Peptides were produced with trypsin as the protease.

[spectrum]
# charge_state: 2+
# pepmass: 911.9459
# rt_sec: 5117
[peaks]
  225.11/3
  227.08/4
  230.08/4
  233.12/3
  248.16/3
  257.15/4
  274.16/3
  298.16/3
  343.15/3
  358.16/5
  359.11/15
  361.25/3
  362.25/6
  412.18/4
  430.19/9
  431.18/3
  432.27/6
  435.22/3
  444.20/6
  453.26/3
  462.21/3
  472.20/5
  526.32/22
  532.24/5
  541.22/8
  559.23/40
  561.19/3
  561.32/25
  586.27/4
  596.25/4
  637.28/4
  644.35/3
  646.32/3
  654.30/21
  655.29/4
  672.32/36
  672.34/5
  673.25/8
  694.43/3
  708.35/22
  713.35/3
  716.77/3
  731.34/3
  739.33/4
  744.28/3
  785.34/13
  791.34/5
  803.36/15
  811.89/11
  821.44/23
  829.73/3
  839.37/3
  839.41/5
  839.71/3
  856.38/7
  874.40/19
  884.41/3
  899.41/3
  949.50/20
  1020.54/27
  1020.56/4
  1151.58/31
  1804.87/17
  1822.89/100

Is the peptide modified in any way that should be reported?
Yes. Present: oxidation on M11.

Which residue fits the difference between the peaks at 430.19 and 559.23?
A difference of 129.04 is observed; it matches glutamate (E), residue mass 129.04.

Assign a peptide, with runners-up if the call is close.
SINDEIMAQIM(ox)EAITK (prob. 99%)

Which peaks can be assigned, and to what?
230.08 internal ND | 248.16 y2 | 358.16 internal DEI | 361.25 y3 | 412.18 b4-H2O | 430.19 b4 | 432.27 y4 | 541.22 b5-H2O | 559.23 b5 | 561.32 y5 | 654.30 b6-H2O | 655.29 b6-NH3 | 672.32 b6 | 708.35 y6 | 785.34 b7-H2O | 803.36 b7 | 811.89 y14(2+) | 821.44 y7 | 856.38 b8-H2O | 874.40 b8 | 949.50 y8 | 1020.54 y9 | 1151.58 y10 | 1822.89 precursor

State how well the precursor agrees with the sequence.
The calculated m/z is 911.9499, so the error is -4.4 ppm.

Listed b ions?
b4, b5, b6, b7 and b8.